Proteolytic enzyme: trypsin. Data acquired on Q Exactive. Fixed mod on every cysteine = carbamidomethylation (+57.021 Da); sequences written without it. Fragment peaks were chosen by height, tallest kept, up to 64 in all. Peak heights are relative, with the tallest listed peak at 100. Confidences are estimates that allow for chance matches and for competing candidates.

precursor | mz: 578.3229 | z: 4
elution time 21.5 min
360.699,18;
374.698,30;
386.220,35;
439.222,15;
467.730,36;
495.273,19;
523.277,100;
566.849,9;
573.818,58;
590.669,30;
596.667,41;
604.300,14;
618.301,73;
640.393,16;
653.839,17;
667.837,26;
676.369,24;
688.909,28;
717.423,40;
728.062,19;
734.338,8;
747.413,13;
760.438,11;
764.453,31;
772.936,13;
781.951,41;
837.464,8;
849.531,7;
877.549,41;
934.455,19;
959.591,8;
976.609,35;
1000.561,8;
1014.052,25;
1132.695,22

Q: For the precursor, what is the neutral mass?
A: Multiplying (m/z − 1.00728) by 4 gives a neutral mass of 2309.262 Da.

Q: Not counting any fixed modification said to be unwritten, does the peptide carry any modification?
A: Modifications to report: none.

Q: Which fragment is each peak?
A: {"374.698": "b7++", "386.220": "b4+", "439.222": "b8++", "467.730": "b9++", "523.277": "b5+", "566.849": "y10++", "573.818": "p-H2O++++", "596.667": "y16+++", "618.301": "b12++", "640.393": "y11++", "667.837": "b13++", "676.369": "b19+++", "688.909": "y12++", "717.423": "y13++", "728.062": "y19+++", "747.413": "y6-NH3+", "764.453": "y6+", "772.936": "y14-H2O++", "781.951": "y14++", "837.464": "y15-NH3++", "877.549": "y7+", "934.455": "b9+", "959.591": "y8-NH3+", "976.609": "y8+", "1014.052": "b19++", "1132.695": "y10+"}

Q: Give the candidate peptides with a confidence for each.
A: AGTRHPQEGPFGVVINRPLHK (prob. 99%)

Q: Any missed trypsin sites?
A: 1; cleavage was missed after R4.